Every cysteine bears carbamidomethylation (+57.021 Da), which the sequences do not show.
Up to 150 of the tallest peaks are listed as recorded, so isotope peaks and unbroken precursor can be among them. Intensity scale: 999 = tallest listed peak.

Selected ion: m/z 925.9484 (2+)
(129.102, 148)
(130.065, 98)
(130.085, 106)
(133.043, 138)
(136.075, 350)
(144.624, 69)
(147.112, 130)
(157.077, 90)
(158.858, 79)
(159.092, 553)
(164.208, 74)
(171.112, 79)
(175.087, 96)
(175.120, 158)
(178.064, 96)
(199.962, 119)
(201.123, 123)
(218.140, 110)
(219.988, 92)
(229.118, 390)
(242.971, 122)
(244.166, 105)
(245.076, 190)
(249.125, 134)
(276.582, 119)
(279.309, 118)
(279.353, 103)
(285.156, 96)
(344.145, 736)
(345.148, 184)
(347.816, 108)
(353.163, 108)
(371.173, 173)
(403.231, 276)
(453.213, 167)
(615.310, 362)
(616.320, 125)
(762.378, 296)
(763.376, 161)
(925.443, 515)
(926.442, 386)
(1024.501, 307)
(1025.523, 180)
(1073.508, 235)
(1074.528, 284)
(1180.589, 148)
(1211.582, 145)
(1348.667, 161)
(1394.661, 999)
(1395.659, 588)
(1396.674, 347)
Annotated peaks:
| m/z | ion |
|---|---|
| 175.120 | y1 +R |
| 403.231 | y3 +VE |
| 615.310 | y5 +PD |
| 762.378 | y6 +F |
| 1024.501 | y8 +VY |
| 1394.661 | y11 +PSW |
| 229.118 | b2 +VE |
| 344.145 | b3 +D |
| 201.123 | a2 |
| 245.076 | int(ED) |
| 353.163 | int(PSW-H2O) |
| 371.173 | int(PSW) |
| 136.075 | Imm-Y |
| 159.092 | Imm-W |
| 345.148 | b3 M+1 |
| 763.376 | y6 M+1 |
| 1395.659 | y11 M+1 |
| 1396.674 | y11 M+2 |
Leading candidate: VEDLPSWVYFPDVER
Assignment confidence: 0.99
PTMs: none
Precursor error: -3.5 ppm
Explained intensity: 57%
From protein: Annexin (RRG08_038002, A0AAE1ACK3)

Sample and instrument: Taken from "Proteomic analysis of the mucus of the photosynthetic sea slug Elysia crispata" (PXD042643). Source organism: Elysia crispata. The study characterises the protein composition of mucus secreted by the photosynthetic sea slug Elysia crispata. Mucus was collected from laboratory-reared adults as three pooled samples (seven animals each) to assess sampling reproducibility and annotate mucus protein functions. Experimental condition: material: mucus; time: adult. The enzyme used for digestion was trypsin. Spectra were recorded on Q Exactive using HCD fragmentation.